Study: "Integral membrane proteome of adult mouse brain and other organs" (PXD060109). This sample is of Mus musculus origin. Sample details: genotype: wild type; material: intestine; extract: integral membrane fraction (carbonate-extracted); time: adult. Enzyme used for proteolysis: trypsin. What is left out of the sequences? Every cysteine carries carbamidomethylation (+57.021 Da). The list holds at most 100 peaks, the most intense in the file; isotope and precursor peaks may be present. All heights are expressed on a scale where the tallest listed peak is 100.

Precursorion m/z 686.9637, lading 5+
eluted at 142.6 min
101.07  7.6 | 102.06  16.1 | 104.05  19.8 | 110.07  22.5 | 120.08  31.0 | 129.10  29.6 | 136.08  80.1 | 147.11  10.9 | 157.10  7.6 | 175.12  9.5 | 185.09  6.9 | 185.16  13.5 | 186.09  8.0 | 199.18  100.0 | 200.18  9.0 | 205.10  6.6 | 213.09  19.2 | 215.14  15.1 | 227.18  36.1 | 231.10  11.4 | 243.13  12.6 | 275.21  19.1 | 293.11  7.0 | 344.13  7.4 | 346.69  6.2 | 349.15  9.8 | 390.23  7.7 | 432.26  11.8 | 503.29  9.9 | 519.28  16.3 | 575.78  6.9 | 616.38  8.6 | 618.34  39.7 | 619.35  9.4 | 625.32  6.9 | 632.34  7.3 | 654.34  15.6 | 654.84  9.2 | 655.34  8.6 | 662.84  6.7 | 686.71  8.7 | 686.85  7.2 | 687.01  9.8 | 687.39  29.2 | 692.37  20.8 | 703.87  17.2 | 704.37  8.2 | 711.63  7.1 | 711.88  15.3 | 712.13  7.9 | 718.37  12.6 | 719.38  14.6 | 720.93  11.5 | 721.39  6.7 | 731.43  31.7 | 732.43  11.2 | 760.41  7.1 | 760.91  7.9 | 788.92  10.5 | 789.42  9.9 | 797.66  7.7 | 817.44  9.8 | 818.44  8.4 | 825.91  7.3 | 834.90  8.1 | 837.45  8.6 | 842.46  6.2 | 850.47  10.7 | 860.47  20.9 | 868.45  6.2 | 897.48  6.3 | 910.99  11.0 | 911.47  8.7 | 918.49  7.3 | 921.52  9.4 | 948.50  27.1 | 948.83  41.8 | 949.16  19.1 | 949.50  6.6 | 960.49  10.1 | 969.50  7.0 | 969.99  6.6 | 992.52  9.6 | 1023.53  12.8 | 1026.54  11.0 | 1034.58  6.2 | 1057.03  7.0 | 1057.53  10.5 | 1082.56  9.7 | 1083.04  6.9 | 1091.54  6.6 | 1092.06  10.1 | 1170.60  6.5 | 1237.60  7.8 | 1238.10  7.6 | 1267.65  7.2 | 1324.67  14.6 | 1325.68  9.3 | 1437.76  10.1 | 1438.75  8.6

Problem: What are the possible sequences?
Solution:
- IIETMPMTEKVEELLHVIGPFYEIVEDKK | 99%

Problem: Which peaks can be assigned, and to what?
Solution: y1 at 147.11, y2 at 275.21, y3 at 390.23, y4 at 519.28, y5 at 618.34, y6 at 731.43, y7 at 860.47, y8 at 1023.53, y9 at 1170.60, y10 at 1267.65, y11 at 1324.67, y11++ at 662.84, y12 at 1437.76, y12++ at 719.38, y14++ at 837.45, y24+++ at 948.50, b2 at 227.18, b19++ at 1082.56, y1-H2O at 129.10, y7-H2O at 842.46, y13-NH3++ at 760.41, a2 at 199.18, internal ET-H2O at 213.09, internal IE-CO at 215.14, internal ET at 231.10, internal IE at 243.13, internal YE at 293.11, imm. E at 102.06, imm. M at 104.05, imm. H at 110.07, imm. F at 120.08, imm. Y at 136.08, a2 13C at 200.18, y5 13C at 619.35, y6 13C at 732.43, y13-NH3++ 13C at 760.91, y24+++ 13C at 948.83, y24+++ 13C2 at 949.16, y24+++ 13C3 at 949.50, y11 13C at 1325.68, y12 13C at 1438.75